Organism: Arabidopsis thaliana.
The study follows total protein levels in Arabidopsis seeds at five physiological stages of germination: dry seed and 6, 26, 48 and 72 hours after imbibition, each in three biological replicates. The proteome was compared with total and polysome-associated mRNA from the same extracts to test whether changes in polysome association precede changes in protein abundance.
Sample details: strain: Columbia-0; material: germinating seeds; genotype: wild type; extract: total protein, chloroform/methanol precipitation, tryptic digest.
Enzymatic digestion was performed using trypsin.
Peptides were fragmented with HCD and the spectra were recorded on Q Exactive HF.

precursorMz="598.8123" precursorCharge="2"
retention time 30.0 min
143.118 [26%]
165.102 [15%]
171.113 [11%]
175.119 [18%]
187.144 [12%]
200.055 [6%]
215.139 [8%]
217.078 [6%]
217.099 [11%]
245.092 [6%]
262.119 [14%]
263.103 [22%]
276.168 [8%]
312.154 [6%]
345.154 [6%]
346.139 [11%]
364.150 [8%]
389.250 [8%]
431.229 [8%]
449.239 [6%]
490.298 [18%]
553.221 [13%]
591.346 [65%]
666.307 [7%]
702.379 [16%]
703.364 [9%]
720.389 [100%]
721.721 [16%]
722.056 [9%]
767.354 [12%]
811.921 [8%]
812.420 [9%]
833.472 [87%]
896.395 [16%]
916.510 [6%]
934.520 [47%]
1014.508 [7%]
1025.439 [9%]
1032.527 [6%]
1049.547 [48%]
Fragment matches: 175.119 [y1], 276.168 [y2], 389.250 [y3], 490.298 [y4], 591.346 [y5], 720.389 [y6], 833.472 [y7], 934.520 [y8], 1049.547 [y9], 263.103 [b2], 364.150 [b3], 702.379 [y6-18], 703.364 [y6-17], 916.510 [y8-18], 1032.527 [y9-17], 245.092 [b2-18], 346.139 [b3-18], 187.144 [int TL-28], 215.139 [int TL]
Suggested sequence: FN(deam)TLETTLTR (confidence 99%)
Modified residues: deamidation on N2 | Chemical formula: C52H85N13O19 | Theoretical neutral mass: 1195.6085 Da | Mass error: +1.3 ppm | Bond coverage: 9 of 9 | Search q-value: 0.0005